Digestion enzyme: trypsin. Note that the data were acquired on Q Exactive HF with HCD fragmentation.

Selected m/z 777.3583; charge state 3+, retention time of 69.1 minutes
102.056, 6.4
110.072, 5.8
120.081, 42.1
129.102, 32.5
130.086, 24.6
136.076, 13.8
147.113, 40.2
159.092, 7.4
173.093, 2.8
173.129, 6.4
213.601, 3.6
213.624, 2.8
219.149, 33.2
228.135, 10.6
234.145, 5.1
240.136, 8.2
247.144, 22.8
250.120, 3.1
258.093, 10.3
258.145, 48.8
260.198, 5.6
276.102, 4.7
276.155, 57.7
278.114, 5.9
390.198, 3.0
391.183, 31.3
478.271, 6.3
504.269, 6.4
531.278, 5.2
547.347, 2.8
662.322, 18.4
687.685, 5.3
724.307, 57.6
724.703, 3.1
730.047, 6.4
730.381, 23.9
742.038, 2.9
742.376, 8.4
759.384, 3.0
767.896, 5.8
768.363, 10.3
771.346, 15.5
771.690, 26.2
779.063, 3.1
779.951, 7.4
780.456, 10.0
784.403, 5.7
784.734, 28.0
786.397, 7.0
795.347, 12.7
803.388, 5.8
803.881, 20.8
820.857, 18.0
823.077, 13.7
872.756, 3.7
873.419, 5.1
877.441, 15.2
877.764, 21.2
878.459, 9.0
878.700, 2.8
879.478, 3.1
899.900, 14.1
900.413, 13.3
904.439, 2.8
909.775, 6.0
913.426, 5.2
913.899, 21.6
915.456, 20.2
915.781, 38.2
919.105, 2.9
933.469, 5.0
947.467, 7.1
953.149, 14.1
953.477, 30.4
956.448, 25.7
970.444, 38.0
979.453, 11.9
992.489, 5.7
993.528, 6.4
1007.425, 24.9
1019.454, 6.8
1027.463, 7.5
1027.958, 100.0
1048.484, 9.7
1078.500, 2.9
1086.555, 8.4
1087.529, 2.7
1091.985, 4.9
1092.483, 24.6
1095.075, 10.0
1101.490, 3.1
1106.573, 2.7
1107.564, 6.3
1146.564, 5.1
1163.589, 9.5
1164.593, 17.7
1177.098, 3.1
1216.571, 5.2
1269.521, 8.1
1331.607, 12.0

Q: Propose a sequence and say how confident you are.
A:
1. RYTMGDAPDFDRSQWLN[+0.9840]EK: 99%

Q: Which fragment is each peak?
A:
| m/z | ion |
|---|---|
| 147.113 | y1 |
| 276.155 | y2 |
| 391.183 | y3 |
| 504.269 | y4 |
| 531.278 | y8(2+) |
| 662.322 | y10(2+) |
| 768.363 | y12(2+) |
| 803.881 | y13(2+) |
| 724.307 | b6 |
| 795.347 | b7 |
| 1007.425 | b9 |
| 1269.521 | b11 |
| 820.857 | b14(2+) |
| 913.899 | b15(2+) |
| 970.444 | b16(2+) |
| 1027.958 | b17(2+) |
| 1092.483 | b18(2+) |
| 129.102 | y1-H2O |
| 130.086 | y1-NH3 |
| 258.145 | y2-H2O |
| 1019.454 | b17-NH3(2+) |
| 771.346 | precursor-H2O(3+) |
| 771.690 | precursor-NH3(3+) |
| 102.056 | immonium E |
| 120.081 | immonium F |
| 136.076 | immonium Y |
| 159.092 | immonium W |